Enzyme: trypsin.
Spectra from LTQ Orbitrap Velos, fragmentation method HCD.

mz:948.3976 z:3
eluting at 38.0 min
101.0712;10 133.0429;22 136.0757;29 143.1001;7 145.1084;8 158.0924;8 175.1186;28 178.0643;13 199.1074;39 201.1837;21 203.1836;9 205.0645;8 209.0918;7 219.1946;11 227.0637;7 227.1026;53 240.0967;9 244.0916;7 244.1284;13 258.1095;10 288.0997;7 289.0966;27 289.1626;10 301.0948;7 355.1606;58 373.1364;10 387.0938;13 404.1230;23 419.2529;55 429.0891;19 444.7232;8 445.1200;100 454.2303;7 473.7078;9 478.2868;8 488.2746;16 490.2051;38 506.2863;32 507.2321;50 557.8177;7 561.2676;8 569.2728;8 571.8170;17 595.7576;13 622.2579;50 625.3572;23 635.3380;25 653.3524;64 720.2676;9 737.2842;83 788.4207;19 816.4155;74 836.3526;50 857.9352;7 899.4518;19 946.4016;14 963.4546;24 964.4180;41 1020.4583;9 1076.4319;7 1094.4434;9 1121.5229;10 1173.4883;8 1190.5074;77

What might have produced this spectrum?
[+304.2054]-NSFYM[+15.9949]GTC[+57.0215]QDEPEQVDDW[+31.9898]NR (90%)

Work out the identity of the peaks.
  101.0712 imm(Q)
  133.0429 imm(C(cam))
  136.0757 imm(Y)
  158.0924 y1-17
  175.1186 y1
  199.1074 int(EP-28)
  205.0645 int(M[+15.9949]G)
  209.0918 int(EP-18)
  227.1026 int(EP)
  240.0967 int(EQ-18)
  244.0916 int(QD)
  258.1095 int(EQ)
  289.0966 int(C[+57.0215]Q)
  289.1626 y2
  355.1606 int(PEQ)
  373.1364 int(QDE)
  404.1230 int(C[+57.0215]QD)
  419.2529 b1
  454.2303 int(PEQV)
  473.7078 y7-18^2+
  478.2868 a2
  488.2746 b2-18
  490.2051 y3-17
  506.2863 b2
  507.2321 y3
  595.7576 y9^2+
  622.2579 y4
  625.3572 a3
  635.3380 b3-18
  653.3524 b3
  737.2842 y5
  788.4207 a4
  816.4155 b4
  836.3526 y6
  899.4518 b5-64
  963.4546 b5
  964.4180 y7
  1076.4319 y8-17
  1121.5229 b7
  1173.4883 y9-17
  1190.5074 y9